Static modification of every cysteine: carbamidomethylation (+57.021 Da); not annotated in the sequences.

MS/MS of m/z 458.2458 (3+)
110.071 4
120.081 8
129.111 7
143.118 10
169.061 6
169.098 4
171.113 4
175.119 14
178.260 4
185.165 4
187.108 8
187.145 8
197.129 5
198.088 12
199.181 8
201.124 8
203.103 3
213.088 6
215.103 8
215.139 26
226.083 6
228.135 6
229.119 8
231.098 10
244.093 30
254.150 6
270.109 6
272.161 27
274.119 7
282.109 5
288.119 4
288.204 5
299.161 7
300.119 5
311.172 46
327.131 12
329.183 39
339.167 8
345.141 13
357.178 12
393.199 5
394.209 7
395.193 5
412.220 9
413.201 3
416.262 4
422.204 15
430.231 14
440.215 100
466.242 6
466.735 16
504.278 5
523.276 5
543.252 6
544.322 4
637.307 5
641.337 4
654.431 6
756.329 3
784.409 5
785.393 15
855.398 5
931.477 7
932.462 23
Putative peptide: VDLIFGSHSQ(deam)LR [75%]; or other [25%]
What each peak is:
y1: 175.12
y2: 288.20
y4: 504.28
y5: 641.34
y7: 785.39
y7^2+: 393.20
y8: 932.46
y8^2+: 466.74
y9^2+: 523.28
b2: 215.10
a2: 187.11
immonium H: 110.07
immonium F: 120.08

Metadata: Material from Rhizobium etli CFN 42 was analysed. Protease for the digest: trypsin. Instrument: LTQ, HCD.